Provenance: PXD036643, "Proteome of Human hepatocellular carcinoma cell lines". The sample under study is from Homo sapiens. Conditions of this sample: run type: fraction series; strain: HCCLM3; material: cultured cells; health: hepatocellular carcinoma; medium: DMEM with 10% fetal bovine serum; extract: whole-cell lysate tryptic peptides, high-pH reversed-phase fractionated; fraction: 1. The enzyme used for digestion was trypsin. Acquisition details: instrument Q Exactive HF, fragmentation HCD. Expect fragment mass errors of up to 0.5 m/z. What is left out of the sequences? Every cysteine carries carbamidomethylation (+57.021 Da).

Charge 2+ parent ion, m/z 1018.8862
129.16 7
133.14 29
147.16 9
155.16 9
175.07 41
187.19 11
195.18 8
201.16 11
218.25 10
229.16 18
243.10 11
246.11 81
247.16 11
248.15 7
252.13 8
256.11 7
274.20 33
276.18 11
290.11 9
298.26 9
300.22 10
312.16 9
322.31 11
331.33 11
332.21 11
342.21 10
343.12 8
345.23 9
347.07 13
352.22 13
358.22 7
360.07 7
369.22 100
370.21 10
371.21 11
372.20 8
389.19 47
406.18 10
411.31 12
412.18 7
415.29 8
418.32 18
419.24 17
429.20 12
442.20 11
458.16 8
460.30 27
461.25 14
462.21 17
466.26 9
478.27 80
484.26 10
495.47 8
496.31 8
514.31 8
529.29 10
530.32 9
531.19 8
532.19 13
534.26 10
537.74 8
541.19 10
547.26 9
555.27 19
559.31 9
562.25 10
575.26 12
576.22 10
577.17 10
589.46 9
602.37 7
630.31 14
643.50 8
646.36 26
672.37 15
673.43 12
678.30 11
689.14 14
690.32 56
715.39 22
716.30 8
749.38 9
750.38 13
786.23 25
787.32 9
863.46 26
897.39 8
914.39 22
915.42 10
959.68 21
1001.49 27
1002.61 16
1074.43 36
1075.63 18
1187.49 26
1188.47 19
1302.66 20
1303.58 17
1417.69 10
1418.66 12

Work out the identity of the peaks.
133.14	a1+
175.07	y1+
246.11	a2+
256.11	b2-H2O+
274.20	b2+
312.16	y2+
352.22	y3-NH3+
369.22	y3+
370.21	y3+ isotope
371.21	b3-H2O+
389.19	b3+
466.26	y4-H2O+
484.26	y4+
537.74	y9++
555.27	y5+
602.37	b5-H2O+
715.39	y6+
716.30	y6+ isotope
786.23	y7+
787.32	y7+ isotope
897.39	y8-NH3+
914.39	y8+
915.42	y8+ isotope
1074.43	y9+
1187.49	y10+
1188.47	y10+ isotope
1302.66	y11+
1303.58	y11+ isotope
1417.69	y12+

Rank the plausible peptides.
CLDCADDLCQACADGHR
Match confidence: 99%

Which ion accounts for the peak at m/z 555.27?
That peak, m/z 555.27, is y5+: the last 5 residues (ADGHR), charge 1+.

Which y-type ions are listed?
y1, y2, y3, y4, y5, y6, y7, y8, y9, y10, y11 and y12.

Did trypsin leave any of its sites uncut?
There are none.